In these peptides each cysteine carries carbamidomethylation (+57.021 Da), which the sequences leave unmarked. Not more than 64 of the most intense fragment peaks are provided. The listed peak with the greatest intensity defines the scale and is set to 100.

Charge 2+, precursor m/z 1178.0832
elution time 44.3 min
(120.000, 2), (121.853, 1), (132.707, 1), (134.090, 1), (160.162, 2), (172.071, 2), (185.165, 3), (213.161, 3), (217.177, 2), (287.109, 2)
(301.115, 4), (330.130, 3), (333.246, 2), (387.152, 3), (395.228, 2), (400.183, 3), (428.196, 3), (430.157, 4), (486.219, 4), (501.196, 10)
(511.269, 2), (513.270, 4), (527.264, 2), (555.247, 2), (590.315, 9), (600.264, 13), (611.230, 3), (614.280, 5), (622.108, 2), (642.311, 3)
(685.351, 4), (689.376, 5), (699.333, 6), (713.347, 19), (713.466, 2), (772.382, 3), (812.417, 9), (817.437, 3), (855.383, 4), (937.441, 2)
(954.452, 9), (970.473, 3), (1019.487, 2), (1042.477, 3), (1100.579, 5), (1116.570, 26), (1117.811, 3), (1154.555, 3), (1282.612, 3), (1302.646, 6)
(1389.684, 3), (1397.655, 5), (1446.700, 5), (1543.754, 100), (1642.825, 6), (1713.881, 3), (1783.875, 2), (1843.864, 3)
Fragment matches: 590.315: y5+ | 689.376: y6+ +V | 817.437: y7+ +Q | 1116.570: y9+ +PW(+15.99) | 1302.646: y10+ +W | 1389.684: y11+ +S | 1446.700: y12+ +G | 1543.754: y13+ +P | 772.382: y13++ | 1642.825: y14+ +V | 1713.881: y15+ +A | 213.161: b2+ +IV | 513.270: b5+ +NGE | 642.311: b6+ +E | 713.347: b7+ +A | 812.417: b8+ +V | 185.165: a2+ | 685.351: a7+ | 172.071: int. NG | 301.115: int. NGE | 330.130: int. EEA | 387.152: int. GEEA | 400.183: int. VNGE | 428.196: int. PW(+15.99)Q | 430.157: int. NGEE | 527.264: int. PW(+15.99)QV
ID: IVNGEEAVPGSWPW(+15.99)QVSLQDK
Estimated confidence: 0.50
Other candidates: IVNGEEAVPGSWP(+15.99)WQVSLQDK (0.15); IVNGEEAVPGSW(+15.99)PWQVSLQDK (0.10)
Observed mass: 2354.152 Da

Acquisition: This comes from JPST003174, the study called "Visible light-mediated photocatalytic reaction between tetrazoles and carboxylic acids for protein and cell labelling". Protein cleavage by trypsin. The spectra were recorded with HCD fragmentation.